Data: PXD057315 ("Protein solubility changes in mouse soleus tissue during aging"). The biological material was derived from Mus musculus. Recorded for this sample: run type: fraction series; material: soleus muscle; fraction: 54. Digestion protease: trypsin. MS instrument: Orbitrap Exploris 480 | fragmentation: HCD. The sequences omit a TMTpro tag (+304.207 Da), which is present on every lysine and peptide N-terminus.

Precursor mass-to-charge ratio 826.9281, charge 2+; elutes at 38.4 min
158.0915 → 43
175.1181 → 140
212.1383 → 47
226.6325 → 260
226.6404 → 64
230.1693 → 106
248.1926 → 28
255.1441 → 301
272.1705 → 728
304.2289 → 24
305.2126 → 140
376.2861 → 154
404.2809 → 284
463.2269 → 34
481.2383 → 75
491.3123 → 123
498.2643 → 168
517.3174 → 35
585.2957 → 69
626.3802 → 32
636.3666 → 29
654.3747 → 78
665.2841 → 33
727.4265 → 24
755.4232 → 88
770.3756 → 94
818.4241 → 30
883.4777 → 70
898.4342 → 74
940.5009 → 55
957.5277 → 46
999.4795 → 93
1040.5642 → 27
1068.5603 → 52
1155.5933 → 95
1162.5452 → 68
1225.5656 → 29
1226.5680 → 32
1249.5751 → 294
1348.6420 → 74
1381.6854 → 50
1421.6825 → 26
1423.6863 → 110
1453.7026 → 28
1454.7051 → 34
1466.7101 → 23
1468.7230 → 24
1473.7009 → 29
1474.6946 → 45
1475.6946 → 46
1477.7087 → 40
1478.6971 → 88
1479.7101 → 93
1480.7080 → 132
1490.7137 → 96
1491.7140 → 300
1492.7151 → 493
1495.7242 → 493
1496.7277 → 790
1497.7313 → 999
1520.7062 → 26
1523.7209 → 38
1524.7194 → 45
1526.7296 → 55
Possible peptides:
1. VSYTQGQSPEPR, 0.99
Mods: only the fixed ones
Monoisotopic mass: 1651.8490 Da
Precursor mass error: -4.5 ppm
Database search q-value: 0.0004
Fragment ions: y1 +R at 175.1181, y2 +P at 272.1705, y4 +PE at 498.2643, y5 +S at 585.2957, y7 +GQ at 770.3756, y8 +Q at 898.4342, y9 +T at 999.4795, y10 +Y at 1162.5452, y11 +S at 1249.5751, b1 +V at 404.2809, b2 +S at 491.3123, b3 +Y at 654.3747, b4 +T at 755.4232, b5 +Q at 883.4777, b6 +G at 940.5009, b7 +Q at 1068.5603, b8 +S at 1155.5933, b10 +PE at 1381.6854, y1-NH3 at 158.0915, y2-NH3 at 255.1441, y4-NH3 at 481.2383, b3-H2O at 636.3666, a1 at 376.2861, a3 at 626.3802, a4 at 727.4265, a7 at 1040.5642, intact tag at 305.2126